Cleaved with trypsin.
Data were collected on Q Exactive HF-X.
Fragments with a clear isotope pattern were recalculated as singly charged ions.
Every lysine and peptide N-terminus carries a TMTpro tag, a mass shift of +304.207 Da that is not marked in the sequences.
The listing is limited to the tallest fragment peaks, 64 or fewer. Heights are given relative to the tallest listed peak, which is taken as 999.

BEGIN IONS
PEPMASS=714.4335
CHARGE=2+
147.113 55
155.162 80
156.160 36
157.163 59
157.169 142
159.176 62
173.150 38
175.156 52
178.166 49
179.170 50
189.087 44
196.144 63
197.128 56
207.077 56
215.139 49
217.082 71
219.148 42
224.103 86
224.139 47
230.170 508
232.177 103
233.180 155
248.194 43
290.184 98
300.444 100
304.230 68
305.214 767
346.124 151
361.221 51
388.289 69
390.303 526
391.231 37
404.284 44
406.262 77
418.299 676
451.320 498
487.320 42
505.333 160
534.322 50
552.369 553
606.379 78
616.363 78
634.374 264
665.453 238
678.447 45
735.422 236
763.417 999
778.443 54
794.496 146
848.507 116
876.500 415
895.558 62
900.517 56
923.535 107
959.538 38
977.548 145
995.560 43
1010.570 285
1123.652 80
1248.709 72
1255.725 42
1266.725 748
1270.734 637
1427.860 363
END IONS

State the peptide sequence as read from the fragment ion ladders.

The precursor's neutral mass is 1426.852 Da, given m/z 714.4335 and charge 2+.

We read the y series from the C-terminus, starting from water plus a proton (19.018):
y1 451.320: +432.302 = K(+304.21)
y2 552.369: +101.049 = T
y3 665.453: +113.084 = L/I
y4 794.496: +129.043 = E
y5 923.535: +129.039 = E
y6 1010.570: +87.035 = S
Taking the last y ion from MH+ leaves 417.29 = L/I with the terminal +304.21

b ions, from the N-terminus, starting at a proton (1.007):
b1 418.299: +417.292 = L/I with the terminal +304.21
b2 505.333: +87.034 = S
b3 634.374: +129.041 = E
b4 763.417: +129.043 = E
b5 876.500: +113.083 = L/I
b6 977.548: +101.048 = T
MH+ less water exceeds the last b ion by 432.30, corresponding to K(+304.21)

ISEEITK matches; calculated mass 1426.853 Da. The mass differences alone cannot distinguish L from I.

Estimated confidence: probable
Close rivals: LSEELTK [outside chance]
Assignments (first sequence):
ion	m/z
b4	763.417
tag ion	305.214
b1	418.299
y2	552.369
a1	390.303
y1	451.320
b5	876.500
p	1427.860
y6	1010.570
b3	634.374
y3	665.453
a4	735.422
b2	505.333
internal SEE	346.124
y4	794.496
b6	977.548
a5	848.507
y5	923.535
b3-H2O	616.363
a3	606.379
internal SE	217.082
internal IT-H2O	197.128
internal IT	215.139
internal SE-CO	189.087
b2-H2O	487.320
b6-H2O	959.538